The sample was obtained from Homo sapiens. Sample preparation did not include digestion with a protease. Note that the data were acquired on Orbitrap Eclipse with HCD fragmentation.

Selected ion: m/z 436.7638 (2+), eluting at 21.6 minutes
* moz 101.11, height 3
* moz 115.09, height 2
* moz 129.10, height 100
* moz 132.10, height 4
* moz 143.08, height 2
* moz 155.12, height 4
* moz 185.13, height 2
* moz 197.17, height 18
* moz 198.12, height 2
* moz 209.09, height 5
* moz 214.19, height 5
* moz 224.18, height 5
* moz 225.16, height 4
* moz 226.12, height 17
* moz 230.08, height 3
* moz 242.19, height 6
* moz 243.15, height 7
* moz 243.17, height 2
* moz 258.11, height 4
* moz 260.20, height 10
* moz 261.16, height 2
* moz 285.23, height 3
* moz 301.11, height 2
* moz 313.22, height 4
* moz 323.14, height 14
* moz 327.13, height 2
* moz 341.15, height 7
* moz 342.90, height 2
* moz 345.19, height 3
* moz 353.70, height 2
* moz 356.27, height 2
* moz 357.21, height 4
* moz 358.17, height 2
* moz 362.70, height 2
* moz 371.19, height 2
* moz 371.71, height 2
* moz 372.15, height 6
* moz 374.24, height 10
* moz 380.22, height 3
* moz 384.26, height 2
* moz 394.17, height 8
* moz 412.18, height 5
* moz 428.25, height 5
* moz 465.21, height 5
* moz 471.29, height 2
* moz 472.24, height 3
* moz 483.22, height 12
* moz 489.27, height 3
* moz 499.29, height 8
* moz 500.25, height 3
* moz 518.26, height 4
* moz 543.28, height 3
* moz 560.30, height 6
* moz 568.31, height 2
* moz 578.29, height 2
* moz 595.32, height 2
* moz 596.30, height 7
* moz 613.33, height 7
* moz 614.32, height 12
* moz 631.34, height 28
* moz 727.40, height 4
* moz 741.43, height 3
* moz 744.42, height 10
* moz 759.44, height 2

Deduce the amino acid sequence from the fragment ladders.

The precursor at m/z 436.7638, charge 2+, has a neutral mass of 871.513 Da.

Beginning at water plus a proton (19.018), read the y ions from the C-terminus:
y1 132.10: +113.08 = L/I
y2 260.20: +128.10 = K
y3 374.24: +114.04 = N
y4 489.27: +115.03 = D
y5 560.30: +71.03 = A
y6 631.34: +71.04 = A
y7 744.42: +113.08 = L/I
From the last y ion to the whole peptide (MH+): 128.10 = K

b-ion series, N-terminus onward, starting at 1.007 (a proton):
b2 242.19: +241.18 = maybe K + L/I; order not shown
b3 313.22: +71.03 = A
b4 384.26: +71.04 = A
b5 499.29: +115.03 = D
b6 613.33: +114.04 = N
b7 741.43: +128.10 = K
Final b -> MH+ less water: 113.08 = L/I

KIAADNKL is the matched peptide, and its calculated mass is 871.513 Da. The masses do not tell L from I, so that choice is not read from the ladders.

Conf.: confident
What each peak is: 101.11 a1, 132.10 y1, 214.19 a2, 224.18 b2-H2O, 225.16 b2-NH3, 242.19 b2, 243.17 y2-NH3, 258.11 internal-AAD, 260.20 y2, 285.23 a3, 301.11 internal-ADN, 313.22 b3, 356.27 a4, 357.21 y3-NH3, 358.17 internal-DNK, 362.70 b7-NH3^2+, 371.19 internal-IAAD, 372.15 internal-AADN, 374.24 y3, 384.26 b4, 428.25 prec-NH3^2+, 471.29 a5, 472.24 y4-NH3, 489.27 y4, 499.29 b5, 543.28 y5-NH3, 560.30 y5, 595.32 b6-H2O, 596.30 b6-NH3, 613.33 b6, 614.32 y6-NH3, 631.34 y6, 727.40 y7-NH3, 741.43 b7, 744.42 y7